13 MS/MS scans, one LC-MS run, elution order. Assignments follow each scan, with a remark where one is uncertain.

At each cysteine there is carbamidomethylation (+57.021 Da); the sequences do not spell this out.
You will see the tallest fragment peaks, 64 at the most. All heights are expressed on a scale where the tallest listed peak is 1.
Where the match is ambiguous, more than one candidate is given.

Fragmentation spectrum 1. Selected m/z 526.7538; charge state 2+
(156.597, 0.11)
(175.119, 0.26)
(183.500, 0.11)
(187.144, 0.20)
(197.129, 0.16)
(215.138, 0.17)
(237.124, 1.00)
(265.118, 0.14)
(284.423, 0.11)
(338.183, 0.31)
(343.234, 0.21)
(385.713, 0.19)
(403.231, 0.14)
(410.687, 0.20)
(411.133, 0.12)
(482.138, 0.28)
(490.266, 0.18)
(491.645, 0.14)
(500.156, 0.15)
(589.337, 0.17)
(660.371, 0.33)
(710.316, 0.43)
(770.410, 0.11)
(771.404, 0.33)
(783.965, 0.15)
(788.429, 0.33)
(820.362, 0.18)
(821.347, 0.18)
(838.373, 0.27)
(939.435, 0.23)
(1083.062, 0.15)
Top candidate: LTQNEEYR [99%]
Fragment assignments: 175.119 -> y1 | 187.144 -> a2 | 197.129 -> b2-H2O | 215.138 -> b2 | 338.183 -> y2 | 410.687 -> y6-H2O(2+) | 710.316 -> y5 | 820.362 -> y6-H2O | 821.347 -> y6-NH3 | 838.373 -> y6 | 939.435 -> y7

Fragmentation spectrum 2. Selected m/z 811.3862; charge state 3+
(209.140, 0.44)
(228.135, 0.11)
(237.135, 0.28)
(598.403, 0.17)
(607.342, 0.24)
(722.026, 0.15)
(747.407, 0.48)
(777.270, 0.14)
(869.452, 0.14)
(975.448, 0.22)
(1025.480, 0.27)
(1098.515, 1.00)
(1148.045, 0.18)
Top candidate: HVFVCVQDRPPGHPQGSCAQR [60%]
Fragment assignments: 209.140 -> a2 | 228.135 -> int VQ | 237.135 -> b2 | 975.448 -> y17(2+) | 1098.515 -> y19(2+) | 1148.045 -> y20(2+)

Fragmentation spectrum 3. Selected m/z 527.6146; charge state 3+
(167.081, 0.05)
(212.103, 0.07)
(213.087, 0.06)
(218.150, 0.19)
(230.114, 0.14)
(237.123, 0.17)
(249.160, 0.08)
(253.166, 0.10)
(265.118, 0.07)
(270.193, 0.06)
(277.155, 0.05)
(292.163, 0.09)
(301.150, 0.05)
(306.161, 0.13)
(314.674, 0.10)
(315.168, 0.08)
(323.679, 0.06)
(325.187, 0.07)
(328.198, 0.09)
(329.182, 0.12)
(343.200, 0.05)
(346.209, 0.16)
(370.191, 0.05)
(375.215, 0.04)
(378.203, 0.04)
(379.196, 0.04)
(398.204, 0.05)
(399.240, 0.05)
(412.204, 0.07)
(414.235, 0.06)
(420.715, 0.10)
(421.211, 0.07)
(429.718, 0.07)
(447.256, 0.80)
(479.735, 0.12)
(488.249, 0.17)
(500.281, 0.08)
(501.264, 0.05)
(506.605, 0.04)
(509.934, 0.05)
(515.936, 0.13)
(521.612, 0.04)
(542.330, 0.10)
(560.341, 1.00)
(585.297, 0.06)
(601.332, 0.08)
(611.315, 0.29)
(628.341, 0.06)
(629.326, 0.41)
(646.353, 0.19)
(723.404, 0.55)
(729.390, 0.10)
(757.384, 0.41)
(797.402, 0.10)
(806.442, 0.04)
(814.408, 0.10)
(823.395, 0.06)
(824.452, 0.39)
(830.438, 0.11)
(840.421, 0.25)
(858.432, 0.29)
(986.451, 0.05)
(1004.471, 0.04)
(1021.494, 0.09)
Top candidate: LREETQTYLTQAK [99%]
Fragment assignments: 212.103 -> int TQ-H2O | 218.150 -> y2 | 230.114 -> int TQ | 237.123 -> int TY-CO | 249.160 -> int YL-CO | 253.166 -> b2-NH3 | 265.118 -> int TY | 270.193 -> b2 | 277.155 -> int YL | 301.150 -> int TQA | 306.161 -> b5-H2O(2+) | 315.168 -> b5(2+) | 325.187 -> int LTQ-H2O | 328.198 -> y3-H2O | 329.182 -> y3-NH3 | 343.200 -> int LTQ | 346.209 -> y3 | 370.191 -> b6-H2O(2+) | 378.203 -> int TYL | 379.196 -> b6(2+) | 414.235 -> int LTQA | 420.715 -> b7-H2O(2+) | 421.211 -> b7-NH3(2+) | 429.718 -> b7(2+) | 447.256 -> y4 | 521.612 -> precursor-H2O(3+) | 542.330 -> y5-H2O | 560.341 -> y5 | 601.332 -> a5 | 611.315 -> b5-H2O | 629.326 -> b5 | 723.404 -> y6 | 729.390 -> a6 | 757.384 -> b6 | 806.442 -> y7-H2O | 824.452 -> y7 | 830.438 -> a7 | 840.421 -> b7-H2O | 858.432 -> b7 | 1004.471 -> b8-NH3 | 1021.494 -> b8

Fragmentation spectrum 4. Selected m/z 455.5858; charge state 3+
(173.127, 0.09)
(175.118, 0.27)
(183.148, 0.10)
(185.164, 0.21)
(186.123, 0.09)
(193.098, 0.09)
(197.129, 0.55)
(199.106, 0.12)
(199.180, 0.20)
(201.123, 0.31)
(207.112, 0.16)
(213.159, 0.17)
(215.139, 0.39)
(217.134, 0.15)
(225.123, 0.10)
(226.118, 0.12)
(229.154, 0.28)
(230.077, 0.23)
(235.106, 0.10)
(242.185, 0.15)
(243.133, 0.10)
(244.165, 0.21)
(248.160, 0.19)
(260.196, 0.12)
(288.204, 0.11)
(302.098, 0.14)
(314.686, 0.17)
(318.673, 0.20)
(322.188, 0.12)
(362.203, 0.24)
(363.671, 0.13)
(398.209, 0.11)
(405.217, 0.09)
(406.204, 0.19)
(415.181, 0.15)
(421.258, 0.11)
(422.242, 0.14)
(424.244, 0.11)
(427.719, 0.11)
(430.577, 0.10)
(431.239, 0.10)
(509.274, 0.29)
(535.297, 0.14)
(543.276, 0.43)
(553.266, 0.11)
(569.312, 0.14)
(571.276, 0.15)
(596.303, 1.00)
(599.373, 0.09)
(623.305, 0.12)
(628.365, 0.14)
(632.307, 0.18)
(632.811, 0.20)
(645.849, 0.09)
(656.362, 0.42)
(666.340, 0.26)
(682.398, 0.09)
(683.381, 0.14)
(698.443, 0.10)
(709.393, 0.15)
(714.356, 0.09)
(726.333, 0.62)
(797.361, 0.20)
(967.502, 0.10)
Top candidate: LKGEDILSFNTK [99%]
Fragment assignments: 242.185 -> b2 | 248.160 -> y2 | 302.098 -> int GED | 362.203 -> y3 | 415.181 -> int GEDI | 509.274 -> y4 | 543.276 -> b5 | 596.303 -> y5 | 628.365 -> a6 | 656.362 -> b6 | 709.393 -> y6

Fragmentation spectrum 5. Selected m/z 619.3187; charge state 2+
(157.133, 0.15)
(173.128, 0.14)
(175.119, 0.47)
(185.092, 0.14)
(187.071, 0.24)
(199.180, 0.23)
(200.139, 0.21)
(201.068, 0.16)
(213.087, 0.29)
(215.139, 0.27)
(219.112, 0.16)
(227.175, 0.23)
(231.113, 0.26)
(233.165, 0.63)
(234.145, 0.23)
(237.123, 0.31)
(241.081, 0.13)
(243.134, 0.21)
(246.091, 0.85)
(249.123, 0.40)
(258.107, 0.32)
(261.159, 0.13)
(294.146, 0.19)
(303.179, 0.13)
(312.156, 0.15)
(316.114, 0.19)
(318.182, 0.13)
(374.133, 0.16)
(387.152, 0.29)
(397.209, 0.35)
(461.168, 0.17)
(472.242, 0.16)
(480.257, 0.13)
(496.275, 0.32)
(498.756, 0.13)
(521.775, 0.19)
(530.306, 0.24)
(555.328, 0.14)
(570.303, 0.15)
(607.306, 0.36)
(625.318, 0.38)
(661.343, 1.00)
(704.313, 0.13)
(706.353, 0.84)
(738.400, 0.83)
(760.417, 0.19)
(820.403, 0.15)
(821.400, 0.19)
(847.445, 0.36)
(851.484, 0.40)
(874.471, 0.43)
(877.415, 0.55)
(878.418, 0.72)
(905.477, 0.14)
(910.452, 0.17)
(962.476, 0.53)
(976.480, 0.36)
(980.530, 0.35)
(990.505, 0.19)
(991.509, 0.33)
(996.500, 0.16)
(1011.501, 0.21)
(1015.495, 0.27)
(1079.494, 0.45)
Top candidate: AGEEILEVYSK [99%]
Fragment assignments: 234.145 -> y2 | 258.107 -> b3 | 316.114 -> int GEE | 387.152 -> b4 | 397.209 -> y3 | 496.275 -> y4 | 607.306 -> y5-H2O | 625.318 -> y5 | 738.400 -> y6 | 851.484 -> y7 | 980.530 -> y8

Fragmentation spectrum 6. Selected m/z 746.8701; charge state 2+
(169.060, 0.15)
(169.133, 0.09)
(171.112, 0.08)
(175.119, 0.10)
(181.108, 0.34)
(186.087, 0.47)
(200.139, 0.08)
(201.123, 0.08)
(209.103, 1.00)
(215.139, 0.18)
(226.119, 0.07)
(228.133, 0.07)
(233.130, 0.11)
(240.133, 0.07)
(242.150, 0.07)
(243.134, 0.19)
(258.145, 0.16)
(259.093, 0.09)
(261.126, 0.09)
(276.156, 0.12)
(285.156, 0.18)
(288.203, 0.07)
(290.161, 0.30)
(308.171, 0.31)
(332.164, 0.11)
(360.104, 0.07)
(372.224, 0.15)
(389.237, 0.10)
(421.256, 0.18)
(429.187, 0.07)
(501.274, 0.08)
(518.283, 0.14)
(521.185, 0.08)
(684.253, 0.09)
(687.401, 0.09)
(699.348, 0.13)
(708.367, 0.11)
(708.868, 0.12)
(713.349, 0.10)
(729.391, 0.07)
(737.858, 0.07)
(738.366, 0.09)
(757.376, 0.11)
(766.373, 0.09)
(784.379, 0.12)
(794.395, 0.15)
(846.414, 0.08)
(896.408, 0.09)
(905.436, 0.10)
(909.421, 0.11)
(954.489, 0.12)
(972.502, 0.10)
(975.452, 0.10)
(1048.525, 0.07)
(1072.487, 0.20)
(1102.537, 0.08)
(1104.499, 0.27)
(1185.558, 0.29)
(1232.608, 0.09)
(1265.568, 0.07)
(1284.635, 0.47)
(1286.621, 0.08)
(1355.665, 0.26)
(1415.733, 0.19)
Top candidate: HAVLYDFEEIEK [99%]
Fragment assignments: 171.112 -> int AV | 181.108 -> a2 | 209.103 -> b2 | 215.139 -> int EI-CO | 243.134 -> int EI | 258.145 -> y2-H2O | 259.093 -> int EE | 276.156 -> y2 | 290.161 -> b3-H2O | 308.171 -> b3 | 389.237 -> y3 | 421.256 -> b4 | 518.283 -> y4 | 521.185 -> int DFEE | 699.348 -> b6 | 737.858 -> precursor-H2O(2+) | 738.366 -> precursor-NH3(2+) | 794.395 -> y6 | 846.414 -> b7 | 909.421 -> y7 | 975.452 -> b8 | 1072.487 -> y8 | 1104.499 -> b9 | 1185.558 -> y9 | 1284.635 -> y10 | 1355.665 -> y11

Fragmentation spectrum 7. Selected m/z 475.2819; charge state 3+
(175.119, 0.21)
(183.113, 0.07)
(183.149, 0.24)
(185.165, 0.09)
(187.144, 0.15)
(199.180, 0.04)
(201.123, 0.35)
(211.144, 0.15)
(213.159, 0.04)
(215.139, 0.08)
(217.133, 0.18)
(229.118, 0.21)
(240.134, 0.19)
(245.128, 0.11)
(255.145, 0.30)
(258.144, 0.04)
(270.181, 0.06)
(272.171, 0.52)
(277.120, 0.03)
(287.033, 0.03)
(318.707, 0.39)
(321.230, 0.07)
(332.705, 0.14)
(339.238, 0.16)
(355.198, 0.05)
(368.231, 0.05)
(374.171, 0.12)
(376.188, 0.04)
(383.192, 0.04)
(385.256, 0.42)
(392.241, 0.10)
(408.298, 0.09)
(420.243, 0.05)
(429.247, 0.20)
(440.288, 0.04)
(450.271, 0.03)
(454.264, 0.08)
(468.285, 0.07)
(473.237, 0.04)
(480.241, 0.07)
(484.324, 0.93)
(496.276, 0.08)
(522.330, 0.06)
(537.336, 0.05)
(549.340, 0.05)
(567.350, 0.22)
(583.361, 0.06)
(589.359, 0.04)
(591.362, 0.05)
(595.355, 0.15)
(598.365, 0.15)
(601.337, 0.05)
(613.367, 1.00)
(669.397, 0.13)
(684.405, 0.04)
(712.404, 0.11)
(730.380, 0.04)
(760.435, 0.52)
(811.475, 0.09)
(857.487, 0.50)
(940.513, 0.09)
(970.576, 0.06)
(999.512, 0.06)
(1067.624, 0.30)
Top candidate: VEKPLPFEVLPR [99%]
Fragment assignments: 175.119 -> y1 | 183.149 -> int PL-CO | 185.165 -> int VL-CO | 201.123 -> a2 | 211.144 -> int PL | 213.159 -> int VL | 217.133 -> int PF-CO | 229.118 -> b2 | 240.134 -> int EK-H2O | 245.128 -> int PF | 255.145 -> y2-NH3 | 258.144 -> int EK | 272.171 -> y2 | 277.120 -> int FE | 332.705 -> b6(2+) | 339.238 -> int KPL | 355.198 -> int EKP | 368.231 -> y3-NH3 | 374.171 -> int PFE | 376.188 -> int FEV | 385.256 -> y3 | 420.243 -> y7-H2O(2+) | 429.247 -> y7(2+) | 454.264 -> b4 | 468.285 -> int EKPL | 473.237 -> int PFEV | 484.324 -> y4 | 549.340 -> b5-H2O | 567.350 -> b5 | 589.359 -> y10-H2O(2+) | 595.355 -> y5-H2O | 598.365 -> y10(2+) | 613.367 -> y5 | 760.435 -> y6 | 811.475 -> b7 | 857.487 -> y7 | 940.513 -> b8 | 970.576 -> y8 | 1067.624 -> y9

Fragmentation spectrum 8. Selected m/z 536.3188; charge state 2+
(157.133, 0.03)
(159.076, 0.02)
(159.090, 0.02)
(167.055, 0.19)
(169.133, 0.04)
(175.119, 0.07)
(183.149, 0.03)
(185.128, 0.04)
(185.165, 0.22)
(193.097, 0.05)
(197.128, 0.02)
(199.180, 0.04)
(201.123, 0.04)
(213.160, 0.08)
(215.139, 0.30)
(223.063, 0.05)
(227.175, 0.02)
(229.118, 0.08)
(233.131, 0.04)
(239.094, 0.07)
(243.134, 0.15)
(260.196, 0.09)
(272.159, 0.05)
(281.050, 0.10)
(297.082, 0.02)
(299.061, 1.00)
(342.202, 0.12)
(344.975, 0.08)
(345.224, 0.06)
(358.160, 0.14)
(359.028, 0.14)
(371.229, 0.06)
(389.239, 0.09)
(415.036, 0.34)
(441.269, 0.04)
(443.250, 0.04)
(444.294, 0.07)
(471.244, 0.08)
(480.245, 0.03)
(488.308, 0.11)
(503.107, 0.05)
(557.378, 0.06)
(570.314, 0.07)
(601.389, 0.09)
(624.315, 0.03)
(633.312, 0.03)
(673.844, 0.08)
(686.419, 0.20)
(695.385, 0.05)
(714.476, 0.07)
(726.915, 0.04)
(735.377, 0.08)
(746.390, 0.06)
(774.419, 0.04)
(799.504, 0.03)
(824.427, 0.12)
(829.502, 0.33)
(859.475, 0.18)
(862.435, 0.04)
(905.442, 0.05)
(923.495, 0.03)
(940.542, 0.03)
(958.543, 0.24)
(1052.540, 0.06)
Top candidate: IEDLIVELK [99%]
Fragment assignments: 215.139 -> a2 | 243.134 -> b2 | 260.196 -> y2 | 342.202 -> int DLI | 358.160 -> b3 | 371.229 -> y3-H2O | 389.239 -> y3 | 441.269 -> int DLIV | 443.250 -> a4 | 471.244 -> b4 | 488.308 -> y4 | 601.389 -> y5 | 714.476 -> y6 | 829.502 -> y7 | 940.542 -> y8-H2O | 958.543 -> y8

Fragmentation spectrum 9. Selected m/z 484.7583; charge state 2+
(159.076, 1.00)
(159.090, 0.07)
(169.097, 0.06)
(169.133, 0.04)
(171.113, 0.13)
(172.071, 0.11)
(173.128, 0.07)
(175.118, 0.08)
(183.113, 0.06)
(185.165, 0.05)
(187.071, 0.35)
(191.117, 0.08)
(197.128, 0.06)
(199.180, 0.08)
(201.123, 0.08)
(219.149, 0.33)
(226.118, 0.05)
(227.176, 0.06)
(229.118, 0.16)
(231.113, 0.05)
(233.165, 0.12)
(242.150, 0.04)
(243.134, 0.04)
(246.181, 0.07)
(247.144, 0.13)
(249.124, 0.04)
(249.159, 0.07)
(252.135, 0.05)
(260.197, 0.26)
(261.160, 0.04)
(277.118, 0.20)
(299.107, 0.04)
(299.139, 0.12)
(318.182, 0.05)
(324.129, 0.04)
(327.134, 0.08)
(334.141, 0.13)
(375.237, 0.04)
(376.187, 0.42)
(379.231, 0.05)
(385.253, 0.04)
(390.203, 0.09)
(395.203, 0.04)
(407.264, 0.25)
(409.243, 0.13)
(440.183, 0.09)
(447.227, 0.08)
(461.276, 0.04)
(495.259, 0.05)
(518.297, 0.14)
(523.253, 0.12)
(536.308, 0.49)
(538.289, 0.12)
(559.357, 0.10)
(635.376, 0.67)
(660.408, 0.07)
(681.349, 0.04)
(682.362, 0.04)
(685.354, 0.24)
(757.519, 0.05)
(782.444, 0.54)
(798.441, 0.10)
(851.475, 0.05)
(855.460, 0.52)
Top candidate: DAFVEFIK [99%]
Fragment assignments: 159.076 -> a2 | 187.071 -> b2 | 201.123 -> int VE-CO | 219.149 -> int FV-CO | 229.118 -> int VE | 233.165 -> int FI-CO | 247.144 -> int FV | 249.124 -> int EF-CO | 260.197 -> y2 | 261.160 -> int FI | 277.118 -> int EF | 318.182 -> int AFV | 334.141 -> b3 | 376.187 -> int FVE | 390.203 -> int EFI | 407.264 -> y3 | 447.227 -> int AFVE | 518.297 -> y4-H2O | 523.253 -> int FVEF | 536.308 -> y4 | 635.376 -> y5 | 782.444 -> y6
Likely also present: LGLFEYVK (2+), giving 171.113 -> b2 | 246.181 -> y2 | 409.243 -> y3 | 538.289 -> y4 | 685.354 -> y5 | 798.441 -> y6 | 855.460 -> y7

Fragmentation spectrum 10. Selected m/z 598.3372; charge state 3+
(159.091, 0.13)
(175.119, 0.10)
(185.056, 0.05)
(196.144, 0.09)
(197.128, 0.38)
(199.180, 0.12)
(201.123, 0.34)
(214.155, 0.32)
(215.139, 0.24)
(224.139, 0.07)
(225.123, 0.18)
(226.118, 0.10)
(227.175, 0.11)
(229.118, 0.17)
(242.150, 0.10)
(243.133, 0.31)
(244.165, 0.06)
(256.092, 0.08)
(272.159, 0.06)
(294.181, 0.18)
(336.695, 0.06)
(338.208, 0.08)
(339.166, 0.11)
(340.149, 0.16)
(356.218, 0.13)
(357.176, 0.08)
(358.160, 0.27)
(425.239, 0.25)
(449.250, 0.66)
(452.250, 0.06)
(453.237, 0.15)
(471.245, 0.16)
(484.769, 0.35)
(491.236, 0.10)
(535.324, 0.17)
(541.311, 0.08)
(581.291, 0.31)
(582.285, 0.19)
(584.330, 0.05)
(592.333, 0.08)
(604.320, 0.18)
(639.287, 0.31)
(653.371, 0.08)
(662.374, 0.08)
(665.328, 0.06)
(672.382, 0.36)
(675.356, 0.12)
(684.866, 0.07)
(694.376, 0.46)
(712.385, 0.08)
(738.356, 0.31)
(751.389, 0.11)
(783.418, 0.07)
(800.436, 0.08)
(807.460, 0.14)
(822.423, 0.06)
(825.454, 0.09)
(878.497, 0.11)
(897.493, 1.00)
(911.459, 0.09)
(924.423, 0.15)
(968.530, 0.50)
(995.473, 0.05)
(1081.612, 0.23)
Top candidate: QLDIEIIAPQHGAIFK [99%]
Fragment assignments: 199.180 -> int II-CO | 201.123 -> int LD-CO | 214.155 -> a2 | 215.139 -> int IE-CO | 224.139 -> b2-H2O | 225.123 -> b2-NH3 | 226.118 -> int PQ | 227.175 -> int II | 229.118 -> int LD | 242.150 -> b2 | 243.133 -> int IE | 294.181 -> y2 | 336.695 -> y6(2+) | 338.208 -> int IEI-H2O | 339.166 -> b3-H2O | 340.149 -> b3-NH3 | 356.218 -> int IEI | 357.176 -> b3 | 358.160 -> int DIE | 449.250 -> y8(2+) | 452.250 -> b4-H2O | 453.237 -> b4-NH3 | 471.245 -> int LDIE | 484.769 -> y9(2+) | 491.236 -> int PQHGA | 535.324 -> y5 | 541.311 -> y10(2+) | 581.291 -> b5-H2O | 592.333 -> precursor-H2O(3+) | 604.320 -> int PQHGAI | 653.371 -> y12-H2O(2+) | 662.374 -> y12(2+) | 672.382 -> y6 | 684.866 -> b13-H2O(2+) | 694.376 -> b6-H2O | 712.385 -> b6 | 783.418 -> y7-NH3 | 800.436 -> y7 | 807.460 -> b7-H2O | 878.497 -> b8-H2O | 897.493 -> y8 | 968.530 -> y9 | 1081.612 -> y10

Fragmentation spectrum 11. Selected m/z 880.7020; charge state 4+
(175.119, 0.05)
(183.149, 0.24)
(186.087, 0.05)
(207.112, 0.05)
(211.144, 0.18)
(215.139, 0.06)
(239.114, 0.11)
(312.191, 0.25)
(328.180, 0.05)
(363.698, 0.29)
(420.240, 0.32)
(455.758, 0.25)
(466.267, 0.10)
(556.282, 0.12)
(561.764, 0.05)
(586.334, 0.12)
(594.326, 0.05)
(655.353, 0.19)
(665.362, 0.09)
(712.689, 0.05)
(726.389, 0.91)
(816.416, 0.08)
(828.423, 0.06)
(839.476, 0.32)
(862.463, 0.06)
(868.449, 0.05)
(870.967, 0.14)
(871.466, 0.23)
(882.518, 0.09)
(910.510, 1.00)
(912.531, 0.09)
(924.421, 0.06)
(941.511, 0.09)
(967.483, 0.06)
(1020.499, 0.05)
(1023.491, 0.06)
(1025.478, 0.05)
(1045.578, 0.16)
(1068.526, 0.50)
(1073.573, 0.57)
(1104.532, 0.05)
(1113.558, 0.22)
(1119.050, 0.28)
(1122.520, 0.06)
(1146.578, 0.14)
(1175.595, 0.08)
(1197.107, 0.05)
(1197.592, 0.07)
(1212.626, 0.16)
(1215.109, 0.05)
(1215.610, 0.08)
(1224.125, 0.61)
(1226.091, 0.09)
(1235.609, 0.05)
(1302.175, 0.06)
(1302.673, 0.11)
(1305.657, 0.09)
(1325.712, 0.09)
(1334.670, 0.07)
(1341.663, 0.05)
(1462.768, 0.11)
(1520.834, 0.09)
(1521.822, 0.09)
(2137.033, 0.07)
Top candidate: RANVDVAIAYPITPQSETMHLVGDLYAQGYVK [99%]
Fragment assignments: 183.149 -> int PI-CO | 186.087 -> int AN | 211.144 -> int PI | 215.139 -> int IT | 312.191 -> int PIT | 328.180 -> b6(2+) | 363.698 -> b7(2+) | 420.240 -> b8(2+) | 455.758 -> b9(2+) | 466.267 -> y4 | 556.282 -> b5 | 594.326 -> y5 | 655.353 -> b6 | 665.362 -> y6 | 712.689 -> y19(3+) | 726.389 -> b7 | 816.416 -> y22(3+) | 828.423 -> y7 | 839.476 -> b8 | 882.518 -> a9 | 910.510 -> b9 | 941.511 -> y8 | 1045.578 -> a10 | 1068.526 -> y19(2+) | 1073.573 -> b10 | 1113.558 -> y10 | 1119.050 -> y20(2+) | 1175.595 -> y21(2+) | 1212.626 -> y11 | 1215.109 -> y22-H2O(2+) | 1215.610 -> y22-NH3(2+) | 1224.125 -> y22(2+) | 1305.657 -> y23(2+) | 1325.712 -> y12 | 1462.768 -> y13

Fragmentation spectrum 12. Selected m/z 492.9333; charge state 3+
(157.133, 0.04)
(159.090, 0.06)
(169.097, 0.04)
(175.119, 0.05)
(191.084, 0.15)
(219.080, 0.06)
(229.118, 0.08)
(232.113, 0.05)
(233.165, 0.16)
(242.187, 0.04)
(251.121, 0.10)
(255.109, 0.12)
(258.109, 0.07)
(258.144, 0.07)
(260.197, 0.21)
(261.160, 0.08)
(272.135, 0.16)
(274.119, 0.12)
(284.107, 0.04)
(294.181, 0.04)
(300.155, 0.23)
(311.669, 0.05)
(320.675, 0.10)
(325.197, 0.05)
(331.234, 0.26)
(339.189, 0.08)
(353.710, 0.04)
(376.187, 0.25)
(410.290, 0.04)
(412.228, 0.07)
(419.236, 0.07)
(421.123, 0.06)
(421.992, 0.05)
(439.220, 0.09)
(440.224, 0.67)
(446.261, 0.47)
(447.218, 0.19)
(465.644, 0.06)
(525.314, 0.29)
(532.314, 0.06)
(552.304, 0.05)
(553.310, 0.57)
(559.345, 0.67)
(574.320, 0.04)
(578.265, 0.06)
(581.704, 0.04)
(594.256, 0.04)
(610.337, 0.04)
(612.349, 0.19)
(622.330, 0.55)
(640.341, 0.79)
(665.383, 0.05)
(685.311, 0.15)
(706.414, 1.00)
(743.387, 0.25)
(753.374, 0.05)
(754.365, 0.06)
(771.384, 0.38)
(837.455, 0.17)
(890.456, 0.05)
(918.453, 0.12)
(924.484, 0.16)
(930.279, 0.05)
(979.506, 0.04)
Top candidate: DRPALSMFLDALK [99%]
Fragment assignments: 169.097 -> int PA | 191.084 -> int SM-CO | 219.080 -> int SM | 229.118 -> int LD | 233.165 -> int FL-CO | 242.187 -> y2-H2O | 255.109 -> b2-NH3 | 260.197 -> y2 | 261.160 -> int FL | 272.135 -> b2 | 300.155 -> int LDA | 311.669 -> b6-H2O(2+) | 320.675 -> b6(2+) | 325.197 -> int RPA | 331.234 -> y3 | 353.710 -> y6(2+) | 376.187 -> int FLD | 412.228 -> a4 | 440.224 -> b4 | 446.261 -> y4 | 525.314 -> a5 | 553.310 -> b5 | 559.345 -> y5 | 612.349 -> a6 | 622.330 -> b6-H2O | 640.341 -> b6 | 706.414 -> y6 | 743.387 -> a7 | 753.374 -> b7-H2O | 771.384 -> b7 | 837.455 -> y7 | 890.456 -> a8 | 918.453 -> b8 | 924.484 -> y8

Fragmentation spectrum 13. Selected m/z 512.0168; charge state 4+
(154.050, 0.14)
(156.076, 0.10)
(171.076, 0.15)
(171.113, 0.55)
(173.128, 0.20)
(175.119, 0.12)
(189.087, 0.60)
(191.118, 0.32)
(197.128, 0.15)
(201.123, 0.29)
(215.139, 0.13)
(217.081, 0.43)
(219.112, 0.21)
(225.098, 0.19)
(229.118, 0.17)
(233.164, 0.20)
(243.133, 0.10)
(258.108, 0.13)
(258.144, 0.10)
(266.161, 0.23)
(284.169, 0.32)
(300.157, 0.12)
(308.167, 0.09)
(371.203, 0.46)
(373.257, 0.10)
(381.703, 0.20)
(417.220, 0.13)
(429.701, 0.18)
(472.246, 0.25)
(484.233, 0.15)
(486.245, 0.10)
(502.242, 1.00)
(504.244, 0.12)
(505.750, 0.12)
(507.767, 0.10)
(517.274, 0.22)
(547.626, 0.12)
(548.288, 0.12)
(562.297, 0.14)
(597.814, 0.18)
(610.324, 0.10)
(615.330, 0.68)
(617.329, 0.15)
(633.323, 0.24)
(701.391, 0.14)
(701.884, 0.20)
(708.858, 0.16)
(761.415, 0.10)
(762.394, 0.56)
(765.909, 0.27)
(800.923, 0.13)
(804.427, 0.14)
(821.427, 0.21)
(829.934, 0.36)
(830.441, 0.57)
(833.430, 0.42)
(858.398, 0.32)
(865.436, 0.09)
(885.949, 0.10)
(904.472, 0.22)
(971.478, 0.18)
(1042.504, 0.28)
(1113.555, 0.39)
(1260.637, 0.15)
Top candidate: GLSEQELRDLAAFIMSHK [99%]
Fragment assignments: 171.113 -> b2 | 173.128 -> int LS-CO | 189.087 -> int SE-CO | 191.118 -> int AF-CO | 201.123 -> int LS | 215.139 -> int EL-CO | 217.081 -> int SE | 219.112 -> int AF | 225.098 -> int SH | 229.118 -> int DL | 243.133 -> int EL | 258.108 -> int EQ | 258.144 -> b3 | 266.161 -> y2-H2O | 284.169 -> y2 | 300.157 -> int DLA | 308.167 -> y5(2+) | 371.203 -> y3 | 381.703 -> y6(2+) | 417.220 -> y7(2+) | 484.233 -> y4-H2O | 502.242 -> y4 | 505.750 -> b9-H2O(2+) | 507.767 -> precursor-NH3(4+) | 562.297 -> b10-H2O(2+) | 597.814 -> b11-H2O(2+) | 615.330 -> y5 | 633.323 -> b12-H2O(2+) | 701.391 -> y12(2+) | 762.394 -> y6 | 765.909 -> y13(2+) | 821.427 -> y14-NH3(2+) | 829.934 -> y14(2+) | 830.441 -> y14(2+)+i | 833.430 -> y7 | 885.949 -> y15-NH3(2+) | 904.472 -> y8

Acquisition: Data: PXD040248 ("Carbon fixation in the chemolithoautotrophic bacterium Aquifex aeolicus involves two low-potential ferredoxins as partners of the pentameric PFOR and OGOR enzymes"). Origin (species): Aquifex aeolicus. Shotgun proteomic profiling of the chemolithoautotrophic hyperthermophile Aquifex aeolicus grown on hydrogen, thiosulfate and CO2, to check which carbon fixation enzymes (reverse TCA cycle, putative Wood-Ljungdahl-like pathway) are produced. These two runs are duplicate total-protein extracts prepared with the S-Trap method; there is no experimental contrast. Sample conditions: strain: VF5; material: cells; medium: SME mineral medium with thiosulfate under H2/CO2; time: late exponential phase; extract: total protein extract (5% SDS), S-Trap digestion. The protease here was trypsin. Spectra from Q Exactive, fragmentation method HCD.